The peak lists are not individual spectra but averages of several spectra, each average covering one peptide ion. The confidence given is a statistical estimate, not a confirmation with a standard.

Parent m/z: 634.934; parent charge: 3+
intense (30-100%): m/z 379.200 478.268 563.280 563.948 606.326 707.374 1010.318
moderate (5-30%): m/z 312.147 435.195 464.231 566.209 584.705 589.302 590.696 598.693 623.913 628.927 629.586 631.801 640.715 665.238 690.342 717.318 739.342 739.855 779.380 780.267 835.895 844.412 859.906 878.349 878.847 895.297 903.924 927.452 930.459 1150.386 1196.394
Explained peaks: 379.20 -> y3; 478.27 -> y4; 606.33 -> y5; 707.37 -> y6; 435.20 -> b3; 665.24 -> b5; 780.27 -> b6; 895.30 -> b7; 1010.32 -> b8; 1196.39 -> b9; 598.69 -> b9++; 589.30 -> y5-NH3; 690.34 -> y6-NH3; 640.72 -> b10-NH3++; 628.93 -> prec-H2O+++
Candidate: RYDDDDDDWTQVFGR, 0.99
Mods: none; Elemental formula: C81H111N23O31; Calculated mass: 1901.7816 Da; Explained intensity: 59%

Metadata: Sampled organism(s): Zea mays. Ion dissociation was performed by CID.